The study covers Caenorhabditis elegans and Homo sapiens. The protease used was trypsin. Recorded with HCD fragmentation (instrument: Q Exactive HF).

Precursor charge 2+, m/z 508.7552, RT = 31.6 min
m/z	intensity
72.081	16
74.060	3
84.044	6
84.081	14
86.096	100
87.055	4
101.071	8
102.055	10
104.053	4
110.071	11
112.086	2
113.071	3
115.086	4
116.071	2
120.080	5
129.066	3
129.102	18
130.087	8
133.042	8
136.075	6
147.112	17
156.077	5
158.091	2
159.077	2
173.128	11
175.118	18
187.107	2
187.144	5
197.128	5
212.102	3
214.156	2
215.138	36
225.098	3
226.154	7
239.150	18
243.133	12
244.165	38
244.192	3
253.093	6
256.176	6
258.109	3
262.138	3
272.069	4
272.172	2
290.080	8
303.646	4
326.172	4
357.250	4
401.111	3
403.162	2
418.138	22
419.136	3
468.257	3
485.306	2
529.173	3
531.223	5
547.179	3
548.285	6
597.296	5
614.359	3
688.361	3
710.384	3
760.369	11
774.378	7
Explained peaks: 147.112 y1, 244.165 y2, 357.250 y3, 485.306 y4, 774.378 y6, 243.133 b2, 403.162 b3, 129.102 y1-H2O, 130.087 y1-NH3, 226.154 y2-H2O, 215.138 a2, 258.109 int. EQ, 272.069 int. EC[+57.0215]-H2O, 290.080 int. EC[+57.0215], 418.138 int. C[+57.0215]EQ, 531.223 int. C[+57.0215]EQI, 547.179 int. EC[+57.0215]EQ, 84.044 imm E-H2O, 84.081 imm K-NH3, 86.096 imm L/I, 101.071 imm Q, 102.055 imm E, 133.042 imm C(cam)
Shortlist:
* LEC[+57.0215]EQIPK [confident, 99%]
PTMs: carbamidomethylation on C3 | Molecular formula: C43H73N11O15S | Precursor mass error: -4.9 ppm | Share of listed intensity explained: 62% | Bonds covered: 6 of 7 | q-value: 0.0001 | Protein match: Zinc finger CCCH domain-containing protein 8 (ZC3H8, Q8N5P1) | Protein positions: 44-51 | Organism: Homo sapiens | Measured neutral mass: 1015.496 Da | Order not fixed by the main ion series: L1-E2